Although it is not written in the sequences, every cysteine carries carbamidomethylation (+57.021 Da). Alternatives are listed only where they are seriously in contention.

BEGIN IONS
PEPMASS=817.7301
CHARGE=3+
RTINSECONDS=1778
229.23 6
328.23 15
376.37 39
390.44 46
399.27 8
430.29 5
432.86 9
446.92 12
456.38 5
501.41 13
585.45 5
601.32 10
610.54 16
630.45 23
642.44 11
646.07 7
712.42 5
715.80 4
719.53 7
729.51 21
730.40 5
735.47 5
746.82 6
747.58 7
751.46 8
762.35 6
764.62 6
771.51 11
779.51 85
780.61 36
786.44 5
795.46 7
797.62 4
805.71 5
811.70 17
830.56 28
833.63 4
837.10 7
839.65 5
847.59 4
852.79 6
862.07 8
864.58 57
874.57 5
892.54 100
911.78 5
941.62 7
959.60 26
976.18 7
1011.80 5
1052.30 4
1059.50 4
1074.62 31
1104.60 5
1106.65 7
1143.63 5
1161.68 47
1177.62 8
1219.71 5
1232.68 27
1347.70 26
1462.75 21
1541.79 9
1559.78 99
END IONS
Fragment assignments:
b7^2	390.44
y4	430.29
b8^2	446.92
b4	456.38
y5	501.41
b5	585.45
b11-H2O^2	601.32
b11^2	610.54
y6	630.45
b6	642.44
b12^2	646.07
y7-NH3	712.42
y7	729.51
y7 iso1	730.40
b14^2	746.82
a7	751.46
b7-NH3	762.35
y15-H2O^2	771.51
b7	779.51
b15^2	811.70
y8	830.56
y16^2	837.10
b16^2	862.07
a8	864.58
b8-H2O	874.57
b8	892.54
b17^2	911.78
y9-H2O	941.62
y9	959.60
b18^2	976.18
b19^2	1011.80
y10	1074.62
b10	1104.60
y11-H2O	1143.63
y11	1161.68
b11	1219.71
y12	1232.68
y13	1347.70
y14	1462.75
y15-H2O	1541.79
y15	1559.78
Top candidate: LARDEGHIPDDASDETVEAALAR, 0.99
Modified residues: none | Molecular formula: C101H163N31O40 | Error: +0.5 ppm | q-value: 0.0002 | Residues the ladder does not order: L1-D4, A20-R23

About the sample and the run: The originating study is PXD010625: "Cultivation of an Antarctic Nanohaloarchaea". Experimental condition: run type: fraction series; organism: Candidatus Nanohaloarchaeum antarcticus with Halorubrum lacusprofundi (enrichment co-culture); material: cells (whole cell protein extract); extract: SDS-PAGE gel slice, in-gel trypsin digest; fraction: gel slice 52-95 kDa. Proteolytic enzyme: trypsin. Analysis was carried out on Orbitrap Fusion Lumos. Fragments were measured at unit resolution, so match them within 0.5 m/z.